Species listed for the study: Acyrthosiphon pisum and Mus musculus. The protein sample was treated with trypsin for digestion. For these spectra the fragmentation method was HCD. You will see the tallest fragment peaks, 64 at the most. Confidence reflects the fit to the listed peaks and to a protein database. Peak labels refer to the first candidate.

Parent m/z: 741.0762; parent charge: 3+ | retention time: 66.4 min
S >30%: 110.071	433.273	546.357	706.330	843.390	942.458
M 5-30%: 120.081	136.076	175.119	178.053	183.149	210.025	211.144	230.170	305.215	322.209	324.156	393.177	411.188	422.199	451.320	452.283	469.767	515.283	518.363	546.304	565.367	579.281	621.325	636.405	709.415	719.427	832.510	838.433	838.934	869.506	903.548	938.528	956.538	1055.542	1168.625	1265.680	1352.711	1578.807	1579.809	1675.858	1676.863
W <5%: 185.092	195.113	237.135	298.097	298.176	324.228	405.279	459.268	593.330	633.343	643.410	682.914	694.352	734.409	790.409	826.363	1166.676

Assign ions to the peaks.
175.119 = y1 +R | 459.268 = y5 | 546.304 = y6 +S | 706.330 = y7 +C(cam) | 843.390 = y8 +H | 422.199 = y8^2 | 942.458 = y9 +V | 1055.542 = y10 +L | 1168.625 = y11 +I | 1265.680 = y12 +P | 633.343 = y12^2 | 1352.711 = y13 +S | 1578.807 = y15 +PE | 1675.858 = y16 +P | 838.433 = y16^2 | 433.273 = b1 +(tmtpro)-Q | 546.357 = b2 +I | 643.410 = b3 +P | 869.506 = b5 +PE | 956.538 = b6 +S | 1166.676 = b8 +PI | 826.363 = y8-17 | 938.528 = b6-18 | 405.279 = a1 | 518.363 = a2 | 183.149 = int IP-28 | 185.092 = int SP | 195.113 = int PP | 211.144 = int IP | 237.135 = int VH | 298.097 = int HC(cam) | 298.176 = int SPI | 324.156 = int PPE | 324.228 = int PIL | 411.188 = int PPES | 621.325 = int PPESPI | 110.071 = H immonium | 305.215 = cleaved tag | 838.934 = y16^2 isotope | 1579.809 = y15 isotope | 1676.863 = y16 isotope

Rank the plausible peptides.
(tmtpro)-QIPPESPILVHC(cam)SAGVGR
P(correct): 0.99

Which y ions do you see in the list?
y1, y5, y6, y7, y8, y9, y10, y11, y12, y13, y15 and y16.

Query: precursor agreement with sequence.
The expected m/z is 741.0743, making the error +2.6 ppm.